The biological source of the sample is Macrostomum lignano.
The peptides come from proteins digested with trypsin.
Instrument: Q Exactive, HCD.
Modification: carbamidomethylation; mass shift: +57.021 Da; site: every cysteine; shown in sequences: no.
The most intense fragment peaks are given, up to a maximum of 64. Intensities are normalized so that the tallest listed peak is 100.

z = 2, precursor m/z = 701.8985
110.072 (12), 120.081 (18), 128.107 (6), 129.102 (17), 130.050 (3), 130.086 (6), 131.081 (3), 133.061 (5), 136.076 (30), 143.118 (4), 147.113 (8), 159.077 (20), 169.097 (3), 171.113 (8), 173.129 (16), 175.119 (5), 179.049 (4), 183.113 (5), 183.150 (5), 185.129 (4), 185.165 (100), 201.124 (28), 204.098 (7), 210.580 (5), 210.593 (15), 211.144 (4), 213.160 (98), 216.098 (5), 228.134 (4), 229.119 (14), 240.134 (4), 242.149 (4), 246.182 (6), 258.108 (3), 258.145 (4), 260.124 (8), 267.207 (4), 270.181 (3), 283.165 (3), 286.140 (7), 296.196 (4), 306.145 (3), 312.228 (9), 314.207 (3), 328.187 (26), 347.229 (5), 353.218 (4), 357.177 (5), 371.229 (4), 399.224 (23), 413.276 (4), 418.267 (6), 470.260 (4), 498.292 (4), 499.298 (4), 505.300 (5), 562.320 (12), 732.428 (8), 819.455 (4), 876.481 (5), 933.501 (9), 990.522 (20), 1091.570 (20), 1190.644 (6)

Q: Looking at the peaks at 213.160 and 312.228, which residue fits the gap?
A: The spacing comes out at 99.068. That corresponds to valine (V), residue mass 99.068.

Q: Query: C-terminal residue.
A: Lysine (K)

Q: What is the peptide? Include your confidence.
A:
  VLVTGGGSGLGSATVK (0.99)

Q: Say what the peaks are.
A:
y1-H2O	129.102
y1-NH3	130.086
int. TG-CO	131.081
int. GL-CO	143.118
y1	147.113
int. TG	159.077
int. GL	171.113
int. VT-CO	173.129
int. VT-H2O	183.113
a2	185.165
int. VT	201.124
b2	213.160
int. TGG	216.098
int. GLG	228.134
int. VTG-H2O	240.134
y2	246.182
int. VTG	258.145
int. SAT	260.124
int. LVT-H2O	296.196
b3	312.228
int. LVT	314.207
y3	347.229
int. LVTG	371.229
b4	413.276
y4	418.267
y5	505.300
y6	562.320
y8	732.428
y9	819.455
y10	876.481
y11	933.501
y12	990.522
y13	1091.570
y14	1190.644

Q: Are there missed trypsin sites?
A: No site was missed.

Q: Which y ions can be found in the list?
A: y1, y2, y3, y4, y5, y6, y8, y9, y10, y11, y12, y13 and y14.

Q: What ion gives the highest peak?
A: mz=185.165; ion=a2; description=the first 2 residues (VL), charge 1+, minus CO